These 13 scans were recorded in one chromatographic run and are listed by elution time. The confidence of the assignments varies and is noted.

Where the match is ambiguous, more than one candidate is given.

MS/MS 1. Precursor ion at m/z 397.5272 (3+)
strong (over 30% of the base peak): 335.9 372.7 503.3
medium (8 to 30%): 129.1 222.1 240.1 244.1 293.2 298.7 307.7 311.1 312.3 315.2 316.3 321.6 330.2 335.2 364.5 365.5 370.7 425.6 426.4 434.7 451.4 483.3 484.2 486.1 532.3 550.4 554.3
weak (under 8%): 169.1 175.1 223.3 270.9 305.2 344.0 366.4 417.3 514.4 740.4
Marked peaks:
b2-NH3	169.1
y1	175.1
b3-H2O	305.2
b6++	330.2
y5++	335.2
y6++	370.7
y9-H2O+++	372.7
y3	417.3
y7++	434.7
b4	451.4
y8++	503.3
y4-H2O	514.4
y4	532.3
y6	740.4
Proposed sequence: GQHQAHS(+27.99)LER (90%)
Modified residues: formylation on S7
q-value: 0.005
Precursor neutral mass: 1189.560 Da

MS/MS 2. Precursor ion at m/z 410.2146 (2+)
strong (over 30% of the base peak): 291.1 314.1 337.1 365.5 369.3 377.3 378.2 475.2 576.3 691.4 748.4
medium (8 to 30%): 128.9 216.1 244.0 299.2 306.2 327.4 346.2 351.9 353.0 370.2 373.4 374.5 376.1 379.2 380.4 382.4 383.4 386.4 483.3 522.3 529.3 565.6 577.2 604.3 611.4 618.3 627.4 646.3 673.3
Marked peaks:
b2	128.9
a3 or y2-H2O	216.1
b3	244.0
y3	291.1
y7++	346.2
y5	475.2
b6	529.3
y6	576.3
y6 isotope	577.2
b8 or y7-H2O	673.3
y7	691.4
y8	748.4
Proposed sequence: AGS(+27.99)TALGSK (75%); alternatively AGST(+27.99)ALGSK (10%)
Positional isomers that this scan does not fully resolve.
Precursor neutral mass: 818.415 Da

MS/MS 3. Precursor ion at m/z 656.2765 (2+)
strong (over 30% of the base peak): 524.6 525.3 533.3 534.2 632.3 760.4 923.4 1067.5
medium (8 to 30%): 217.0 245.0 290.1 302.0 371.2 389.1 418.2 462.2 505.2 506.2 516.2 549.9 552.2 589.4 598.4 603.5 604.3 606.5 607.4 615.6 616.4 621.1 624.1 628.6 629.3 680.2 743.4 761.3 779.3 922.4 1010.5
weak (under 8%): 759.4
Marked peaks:
a2	217.0
b2	245.0
y2	290.1
b3	302.0
b4-H2O	371.2
b4	389.1
y3	418.2
y7++	462.2
y4-NH3	516.2
y9-H2O++	525.3
y4	533.3
y4 isotope	534.2
b5	552.2
y5	632.3
b6	680.2
y6-NH3	743.4
y6	760.4
b7	779.3
y7	923.4
y8	1010.5
y9	1067.5
Proposed sequence: DEGSYQVDQS(+27.99)R (85%)
Modified residues: formylation on S10
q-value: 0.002
Precursor neutral mass: 1310.538 Da

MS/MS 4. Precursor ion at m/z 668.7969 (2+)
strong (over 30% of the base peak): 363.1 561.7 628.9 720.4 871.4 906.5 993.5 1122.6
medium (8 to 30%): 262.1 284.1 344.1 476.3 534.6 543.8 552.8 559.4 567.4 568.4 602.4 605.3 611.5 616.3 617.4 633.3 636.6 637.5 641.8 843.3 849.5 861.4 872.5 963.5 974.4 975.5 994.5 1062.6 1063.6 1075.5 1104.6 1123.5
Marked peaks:
y2	262.1
b3	344.1
y3	363.1
y4	476.3
y10++	561.7
y11-H2O++	602.4
y5	605.3
y11++	611.5
y6	720.4
b8-H2O	843.3
y7	849.5
b8	861.4
y8	906.5
b9	974.4
b9 isotope	975.5
y9	993.5
y9 isotope	994.5
b10	1075.5
y10	1122.6
y10 isotope	1123.5
Proposed sequence: N(+0.98)VESGEDELTSR (98%)
Modified residues: deamidation on N1
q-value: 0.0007
Precursor neutral mass: 1335.579 Da

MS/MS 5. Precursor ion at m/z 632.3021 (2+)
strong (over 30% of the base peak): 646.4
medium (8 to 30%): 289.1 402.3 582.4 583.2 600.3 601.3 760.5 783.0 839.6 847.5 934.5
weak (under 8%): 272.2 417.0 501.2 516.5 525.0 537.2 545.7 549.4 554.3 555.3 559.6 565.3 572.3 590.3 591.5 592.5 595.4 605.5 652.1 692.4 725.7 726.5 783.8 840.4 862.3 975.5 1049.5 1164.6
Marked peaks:
y2-NH3	272.2
y2	289.1
y3	402.3
b4	417.0
y4	549.4
a6	590.3
b6-H2O	600.3
b6-H2O isotope	601.3
y5	646.4
y6	760.5
y7	847.5
b8	862.3
y8	934.5
b9	975.5
y9	1049.5
y10	1164.6
Proposed sequence: VS(+27.99)DSSNPFLNR (65%); alternatively (+27.99)-VSDSSNPFLNR (20%)
Positional isomers that this scan does not fully resolve.
Precursor neutral mass: 1262.590 Da

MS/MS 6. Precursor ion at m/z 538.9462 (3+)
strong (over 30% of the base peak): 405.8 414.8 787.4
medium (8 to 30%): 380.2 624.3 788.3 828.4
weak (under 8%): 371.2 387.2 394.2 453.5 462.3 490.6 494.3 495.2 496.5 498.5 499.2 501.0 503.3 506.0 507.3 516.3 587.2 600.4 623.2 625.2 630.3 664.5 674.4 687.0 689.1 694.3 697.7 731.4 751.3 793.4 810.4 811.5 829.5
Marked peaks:
b4-H2O	380.2
y3	387.2
b7++	394.2
y8-H2O++	405.8
y8++	414.8
y4	516.3
y5	587.2
b6	624.3
b6 isotope	625.2
y6	674.4
y7	731.4
b7	787.4
b7 isotope	788.3
y8	828.4
y8 isotope	829.5
Proposed sequence: (+27.99)-VGGREPYPGSAEVIR (80%)
Precursor neutral mass: 1613.817 Da

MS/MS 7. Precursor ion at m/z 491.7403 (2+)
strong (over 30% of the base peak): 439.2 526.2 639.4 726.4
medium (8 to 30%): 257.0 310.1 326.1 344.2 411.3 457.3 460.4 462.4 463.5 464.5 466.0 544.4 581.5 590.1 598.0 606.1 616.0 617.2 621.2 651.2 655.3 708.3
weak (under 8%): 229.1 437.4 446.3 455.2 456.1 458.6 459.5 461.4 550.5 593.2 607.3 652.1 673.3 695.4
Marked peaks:
a2	229.1
b2	257.0
y2	310.1
b3-H2O	326.1
b3	344.2
y3	439.2
b4	457.3
y4	526.2
b5	544.4
y5	639.4
b6-H2O	655.3
b6	673.3
y6	726.4
Proposed sequence: (+27.99)-DISLSEYK (85%)
Modified residues: formylation on the N-terminus
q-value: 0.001
Precursor neutral mass: 981.466 Da

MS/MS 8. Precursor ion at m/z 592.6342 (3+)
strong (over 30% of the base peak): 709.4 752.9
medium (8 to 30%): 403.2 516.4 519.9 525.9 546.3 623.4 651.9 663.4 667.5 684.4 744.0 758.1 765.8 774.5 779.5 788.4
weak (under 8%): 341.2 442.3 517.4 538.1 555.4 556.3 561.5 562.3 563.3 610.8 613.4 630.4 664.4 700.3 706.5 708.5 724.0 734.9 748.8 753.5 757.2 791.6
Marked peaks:
b4-H2O	341.2
y10++	623.4
b7	630.4
y11++	651.9
b13-H2O++	684.4
y12++	709.4
y13-H2O++	744.0
y13++	752.9
b14++	758.1
y14-H2O++	779.5
y14++	788.4
Proposed sequence: EAASN(+0.98)GVLLLMEREDK (98%)
Modified residues: deamidation on N5
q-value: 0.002
Precursor neutral mass: 1774.881 Da

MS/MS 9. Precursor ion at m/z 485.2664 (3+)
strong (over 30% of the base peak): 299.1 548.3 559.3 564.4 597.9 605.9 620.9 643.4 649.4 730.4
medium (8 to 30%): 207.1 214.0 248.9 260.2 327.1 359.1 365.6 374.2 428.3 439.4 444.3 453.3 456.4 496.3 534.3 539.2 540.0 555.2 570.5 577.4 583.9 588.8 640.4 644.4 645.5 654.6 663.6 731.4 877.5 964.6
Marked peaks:
b2	214.0
y4++	248.9
y2	260.2
a3	299.1
b3	327.1
y3	359.1
y6++	365.6
y7++	439.4
y4	496.3
b9++	548.3
b5-H2O	559.3
y9++	564.4
b5	577.4
b10-H2O++	588.8
b10++	597.9
y10++	620.9
y5	643.4
y5 isotope	644.4
b11-H2O++	645.5
y11++	649.4
b11++	654.6
y6	730.4
y6 isotope	731.4
y7	877.5
y8	964.6
Proposed sequence: (+27.99)-KGIYSFSFHVIK (85%); alternatively K(+27.99)GIYSFSFHVIK (5%)
Positional isomers that this scan does not fully resolve.
Modified residues: formylation on the N-terminus
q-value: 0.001
Precursor neutral mass: 1452.777 Da

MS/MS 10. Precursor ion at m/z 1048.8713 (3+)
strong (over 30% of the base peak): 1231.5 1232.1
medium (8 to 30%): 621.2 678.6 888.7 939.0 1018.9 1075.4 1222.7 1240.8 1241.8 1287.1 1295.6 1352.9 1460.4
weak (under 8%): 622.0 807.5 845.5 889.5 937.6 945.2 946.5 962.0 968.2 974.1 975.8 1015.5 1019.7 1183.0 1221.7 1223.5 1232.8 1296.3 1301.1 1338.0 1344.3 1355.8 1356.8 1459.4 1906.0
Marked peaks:
y10++	621.2
y11++	678.6
y15++	888.7
y8	937.6
y16++	945.2
y17++	1018.9
y18++	1075.4
y20++	1183.0
y10-H2O or y21-NH3++	1222.7
y21++	1231.5
y10	1240.8
y10 isotope	1241.8
y22++	1295.6
y11	1355.8
Proposed sequence: LLSQNQPSQIFLSMSDN(+0.98)FRPVQPLNNR (85%)
Modified residues: deamidation on N17
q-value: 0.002
Precursor neutral mass: 3143.592 Da

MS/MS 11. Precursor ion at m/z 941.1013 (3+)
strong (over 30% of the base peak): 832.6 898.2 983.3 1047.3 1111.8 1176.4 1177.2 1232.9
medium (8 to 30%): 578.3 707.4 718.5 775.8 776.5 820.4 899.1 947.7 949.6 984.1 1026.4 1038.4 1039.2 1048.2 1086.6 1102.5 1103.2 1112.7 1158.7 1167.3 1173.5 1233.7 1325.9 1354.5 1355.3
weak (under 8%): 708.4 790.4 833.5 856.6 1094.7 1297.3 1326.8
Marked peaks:
y5	578.3
y6	707.4
y6 isotope	708.4
y12++	718.5
y13++	775.8
y7	820.4
y14++	832.6
y15++	898.2
y16++	947.7
y8	949.6
y17++	983.3
y18++	1047.3
y9	1086.6
y19-H2O++	1103.2
y19++	1111.8
b11	1158.7
y10	1173.5
y20++	1176.4
y21++	1232.9
y22++	1297.3
y24++	1354.5
Proposed sequence: IGGELEEQ(+0.98)AVMLDDFSHELESTQSR (65%)
Precursor neutral mass: 2820.282 Da

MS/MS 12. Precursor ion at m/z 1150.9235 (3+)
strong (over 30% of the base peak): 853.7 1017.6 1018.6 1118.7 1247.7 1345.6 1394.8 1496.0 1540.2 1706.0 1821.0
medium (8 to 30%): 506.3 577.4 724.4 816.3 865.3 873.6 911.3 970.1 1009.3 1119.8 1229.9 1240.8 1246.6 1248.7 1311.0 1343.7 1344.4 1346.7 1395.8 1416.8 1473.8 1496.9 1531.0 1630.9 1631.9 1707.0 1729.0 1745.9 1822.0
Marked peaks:
b5	506.3
b6	577.4
b7	724.4
b15++	816.3
y15++	853.7
b16++	873.6
y16++	911.3
y18-H2O++	1009.3
y9	1017.6
y9 isotope	1018.6
y10	1118.7
y10 isotope	1119.8
b11	1246.6
y11	1247.7
y11 isotope	1248.7
b12	1345.6
b12 isotope	1346.7
y12	1394.8
y12 isotope	1395.8
b13	1416.8
y13	1496.0
y13 isotope	1496.9
b15	1630.9
b15 isotope	1631.9
y15	1706.0
y15 isotope	1707.0
b16	1745.9
y16	1821.0
y16 isotope	1822.0
Proposed sequence: IHGVVAFKC(+47.98)ENVATLDPITFETPESFISLPK (25%)
Precursor neutral mass: 3449.749 Da

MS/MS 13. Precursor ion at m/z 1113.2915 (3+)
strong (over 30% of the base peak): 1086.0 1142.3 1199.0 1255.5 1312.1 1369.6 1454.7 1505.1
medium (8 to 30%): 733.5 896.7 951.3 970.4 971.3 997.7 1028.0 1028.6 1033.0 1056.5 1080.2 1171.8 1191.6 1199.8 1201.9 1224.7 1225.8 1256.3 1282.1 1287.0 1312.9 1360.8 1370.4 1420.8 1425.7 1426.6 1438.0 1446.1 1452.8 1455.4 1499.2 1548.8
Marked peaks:
y6	733.5
y7	896.7
y24+++	951.3
y8	997.7
y17++	1028.0
y27+++	1033.0
y28+++ or b20++	1056.5
y29+++	1080.2
y18++	1086.0
y19++	1142.3
y20++	1199.0
y21++	1255.5
y22++	1312.1
y23++	1369.6
b26++	1420.8
y24++	1425.7
y12	1452.8
y25++	1454.7
b27++	1499.2
y26++	1505.1
y27++	1548.8
Proposed sequence: VAASTGIDLLLLDDFKLVINDLTYHVRPPK as its M+1 isotope (80%); alternatively VAASTGIDLLLLDDFKLVIN(+0.98)DLTYHVRPPK (15%)
The 1 Da shift has two readings: isotope or deamidation.
Precursor neutral mass: 3336.853 Da (M+1 peak)

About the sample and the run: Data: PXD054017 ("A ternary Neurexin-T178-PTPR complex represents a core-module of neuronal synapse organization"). The study's record names Mus musculus and Rattus norvegicus. Brain or neuron membrane fractions solubilized in CL-91, affinity-purified, run briefly on SDS-PAGE, lanes cut in two sections, in-gel trypsin digest; nanoLC C18, acetic acid/acetonitrile gradient, Orbitrap Elite (CID top10) or Q Exactive HF-X (HCD top25), positive mode. The sample: material: brain membrane fraction; treatment: affinity purification with anti-NRX1-3; method: Orbitrap Elite, CID top10. Protease: trypsin. Tandem mass spectra were obtained by CID. Expect fragment mass errors of up to 0.5 m/z.